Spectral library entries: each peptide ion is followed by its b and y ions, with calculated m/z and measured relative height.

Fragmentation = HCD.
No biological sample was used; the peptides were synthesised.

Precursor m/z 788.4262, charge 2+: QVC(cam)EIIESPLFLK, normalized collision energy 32
147.11,0.160 <y1>
228.13,0.300 <b2>
260.20,0.220 <y2>
388.16,0.120 <b3>
407.27,0.260 <y3>
417.24,0.030 <y7++>
517.21,0.130 <b4>
520.35,0.030 <y4>
530.33,0.040 <y9++>
617.40,0.640 <y5>
630.29,0.080 <b5>
704.43,0.550 <y6>
743.38,0.020 <b6>
833.48,0.640 <y7>
872.42,0.010 <b7>
946.56,1.000 <y8>
959.45,0.020 <b8>
1059.64,0.460 <y9>
1188.69,0.260 <y10>
1348.72,0.500 <y11>
1447.79,0.030 <y12>

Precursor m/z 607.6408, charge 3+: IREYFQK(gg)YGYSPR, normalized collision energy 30
175.12,0.040 <y1>
270.19,0.030 <b2>
272.17,0.070 <y2>
355.19,0.010 <b5++>
359.20,0.120 <y3>
371.68,0.030 <y6++>
399.24,0.040 <b3>
492.75,0.070 <y7++>
522.27,0.150 <y4>
540.29,0.120 <b7++>
556.78,0.020 <y8++>
562.30,0.150 <b4>
579.29,1.000 <y5>
621.82,0.020 <b8++>
709.37,0.260 <b5>
742.35,0.840 <y6>
837.43,0.410 <b6>
984.49,0.140 <y7>
1079.56,0.050 <b7>

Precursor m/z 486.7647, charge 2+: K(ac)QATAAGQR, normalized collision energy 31
175.12,0.060 <y1>
299.17,0.370 <b2>
360.20,0.070 <y3>
370.21,0.050 <b3>
431.24,0.050 <y4>
502.27,0.160 <y5>
603.32,0.310 <y6>
674.36,1.000 <y7>
802.42,0.200 <y8>